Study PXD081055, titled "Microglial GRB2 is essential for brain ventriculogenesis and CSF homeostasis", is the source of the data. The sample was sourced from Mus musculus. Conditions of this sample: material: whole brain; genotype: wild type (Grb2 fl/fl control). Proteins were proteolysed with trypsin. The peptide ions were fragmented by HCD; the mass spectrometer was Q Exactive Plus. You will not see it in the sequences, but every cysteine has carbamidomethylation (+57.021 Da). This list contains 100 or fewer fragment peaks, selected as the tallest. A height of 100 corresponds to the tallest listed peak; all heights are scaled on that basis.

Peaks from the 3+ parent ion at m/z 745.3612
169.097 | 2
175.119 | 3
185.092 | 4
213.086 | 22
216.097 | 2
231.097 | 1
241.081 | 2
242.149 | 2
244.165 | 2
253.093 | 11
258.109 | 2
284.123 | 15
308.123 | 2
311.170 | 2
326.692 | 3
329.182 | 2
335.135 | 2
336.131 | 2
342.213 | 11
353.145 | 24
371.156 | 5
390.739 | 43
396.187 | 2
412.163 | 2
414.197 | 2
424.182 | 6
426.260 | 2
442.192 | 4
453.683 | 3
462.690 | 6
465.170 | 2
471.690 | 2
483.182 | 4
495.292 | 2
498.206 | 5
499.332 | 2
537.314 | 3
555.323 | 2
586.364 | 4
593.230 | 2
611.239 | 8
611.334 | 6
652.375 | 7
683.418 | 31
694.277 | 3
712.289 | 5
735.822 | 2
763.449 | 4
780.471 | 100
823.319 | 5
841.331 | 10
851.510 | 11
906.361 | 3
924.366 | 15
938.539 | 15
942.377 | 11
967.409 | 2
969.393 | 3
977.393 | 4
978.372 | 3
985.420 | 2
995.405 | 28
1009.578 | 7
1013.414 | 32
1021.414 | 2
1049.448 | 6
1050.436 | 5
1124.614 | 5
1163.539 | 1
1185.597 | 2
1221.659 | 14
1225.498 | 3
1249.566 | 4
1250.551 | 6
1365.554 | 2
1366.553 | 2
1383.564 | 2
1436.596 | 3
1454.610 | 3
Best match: DHTEQTETAPDASAPPSVRPK - 99%
PTMs: none
Chemical formula: C93H148N28O36
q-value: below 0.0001
Measured neutral mass: 2233.062 Da
Order not fixed by the main ion series: D1-H2, T3-E4, V18-R19, P20-K21
Marked peaks: 169.097 (AP internal), 185.092 (PS internal), 213.086 (PD internal), 231.097 (TE internal), 244.165 (y2), 253.093 (b2), 258.109 (EQ internal), 284.123 (APD internal), 336.131 (b3-H2O), 342.213 (y6++), 371.156 (PDAS internal), 390.739 (y7++), 412.163 (b7-H2O++), 426.260 (y8++), 442.192 (PDASA internal), 462.690 (b8-H2O++), 465.170 (b4-H2O), 471.690 (b8++), 483.182 (b4), 498.206 (b9-H2O++), 499.332 (y4), 537.314 (PPSVR internal), 586.364 (y5), 593.230 (b5-H2O), 611.239 (b5), 611.334 (y12++), 683.418 (y6), 694.277 (b6-H2O), 712.289 (b6), 763.449 (y7-NH3), 780.471 (y7), 823.319 (b7-H2O), 841.331 (b7), 851.510 (y8), 924.366 (b8-H2O), 938.539 (y9), 942.377 (b8), 985.420 (a9), 995.405 (b9-H2O), 1009.578 (y10), 1013.414 (b9), 1124.614 (y11), 1221.659 (y12), 1225.498 (b11), 1365.554 (b13-H2O), 1366.553 (b13-H2O M+1), 1383.564 (b13), 1436.596 (b14-H2O), 1454.610 (b14)